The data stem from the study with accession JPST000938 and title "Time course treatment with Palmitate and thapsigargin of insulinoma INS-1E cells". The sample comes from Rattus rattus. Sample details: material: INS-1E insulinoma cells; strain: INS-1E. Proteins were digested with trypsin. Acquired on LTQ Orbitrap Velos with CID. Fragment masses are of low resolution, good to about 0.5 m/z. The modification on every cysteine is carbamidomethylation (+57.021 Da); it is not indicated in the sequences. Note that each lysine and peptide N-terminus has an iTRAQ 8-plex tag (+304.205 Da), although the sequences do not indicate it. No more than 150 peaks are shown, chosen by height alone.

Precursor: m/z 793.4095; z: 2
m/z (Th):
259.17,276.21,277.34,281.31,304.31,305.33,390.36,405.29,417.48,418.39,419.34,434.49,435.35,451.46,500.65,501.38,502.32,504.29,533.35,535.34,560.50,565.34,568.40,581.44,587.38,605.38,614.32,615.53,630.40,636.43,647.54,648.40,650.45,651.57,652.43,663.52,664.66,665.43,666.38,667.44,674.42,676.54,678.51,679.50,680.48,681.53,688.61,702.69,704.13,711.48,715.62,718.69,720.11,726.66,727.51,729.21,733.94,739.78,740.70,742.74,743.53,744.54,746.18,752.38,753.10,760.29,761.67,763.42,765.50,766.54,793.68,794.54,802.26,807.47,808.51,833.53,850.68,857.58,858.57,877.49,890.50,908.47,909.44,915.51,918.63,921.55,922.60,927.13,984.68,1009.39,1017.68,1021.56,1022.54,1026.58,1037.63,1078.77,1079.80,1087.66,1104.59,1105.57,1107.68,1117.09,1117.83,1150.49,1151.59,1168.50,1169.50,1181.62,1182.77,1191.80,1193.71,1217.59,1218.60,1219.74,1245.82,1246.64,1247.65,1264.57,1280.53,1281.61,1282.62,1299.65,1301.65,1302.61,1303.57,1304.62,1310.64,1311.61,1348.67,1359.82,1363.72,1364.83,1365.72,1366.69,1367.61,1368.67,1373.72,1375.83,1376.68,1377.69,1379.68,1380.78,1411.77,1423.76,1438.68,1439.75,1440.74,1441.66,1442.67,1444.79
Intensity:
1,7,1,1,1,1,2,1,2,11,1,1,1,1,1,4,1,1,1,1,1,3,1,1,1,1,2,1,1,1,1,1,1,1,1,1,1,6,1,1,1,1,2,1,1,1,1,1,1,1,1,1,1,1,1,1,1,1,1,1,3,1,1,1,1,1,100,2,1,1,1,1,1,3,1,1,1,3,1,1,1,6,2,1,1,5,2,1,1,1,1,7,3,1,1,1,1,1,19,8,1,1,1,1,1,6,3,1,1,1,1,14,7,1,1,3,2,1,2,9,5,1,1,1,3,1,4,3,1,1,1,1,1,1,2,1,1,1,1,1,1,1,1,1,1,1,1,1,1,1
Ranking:
* LM(ox)IENPYETR (confident, 99%)
Mods: oxidation on M2
Chemical formula: C62[13C]7H112N17[15N]O22S
Calculated monoisotopic mass: 1584.8124 Da
Cleavages seen: 6 of 9
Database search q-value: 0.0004
Peak annotations: 276.21 y2; 418.39 b1; 419.34 b1 isotope; 565.34 b2; 665.43 y5; 666.38 y5 isotope; 807.47 b4; 808.51 b4 isotope; 908.47 y7; 909.44 y7 isotope; 921.55 b5; 922.60 b5 isotope; 1021.56 y8; 1022.54 y8 isotope; 1168.50 y9; 1169.50 y9 isotope; 1310.64 b8; 1311.61 b8 isotope